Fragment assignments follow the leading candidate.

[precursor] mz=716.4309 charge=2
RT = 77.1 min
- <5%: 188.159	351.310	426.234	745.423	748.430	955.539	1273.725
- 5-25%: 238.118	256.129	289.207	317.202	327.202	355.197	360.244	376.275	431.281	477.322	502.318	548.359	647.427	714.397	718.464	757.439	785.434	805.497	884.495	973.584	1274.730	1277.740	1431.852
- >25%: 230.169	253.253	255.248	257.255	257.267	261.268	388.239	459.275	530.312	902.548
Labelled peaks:
- 230.169: intact tag
- 238.118: internal APS-H2O
- 256.129: internal APS
- 289.207: a1
- 317.202: b1
- 355.197: internal PSAV
- 360.244: a2
- 376.275: y1
- 388.239: b2
- 426.234: internal PSAVA
- 431.281: a3
- 459.275: b3
- 477.322: y2
- 502.318: a4
- 530.312: b4
- 548.359: y3
- 647.427: y4
- 714.397: b6
- 718.464: y5
- 757.439: a7
- 785.434: b7
- 805.497: y6
- 884.495: b8
- 902.548: y7
- 955.539: b9
- 973.584: y8
- 1431.852: parent
Peptide: [TMT6plex]-SAAAPSAVATK[TMT6plex] (confidence 0.99)
Chemical formula: C57[13C]8H112N14[15N]2O19; Monoisotopic mass: 1430.8499 Da; Source protein: Large subunit ribosomal protein L37e (MGAL_10B070291, A0A8B6BGD5); Residues: 86-96; Order not fixed by the main ion series: none

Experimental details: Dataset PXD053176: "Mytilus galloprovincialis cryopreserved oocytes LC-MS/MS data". organism=Mytilus galloprovincialis. Experimental condition: material: oocytes; multiplexed conditions: seawater control, DMSO 1.5 M, ethylene glycol 1.5 M, each cryoprotectant with flash freezing or monitored slow freezing; fraction: 5. Protein digestion was performed with trypsin. The mass spectrometer used for acquisition was LTQ Orbitrap Elite.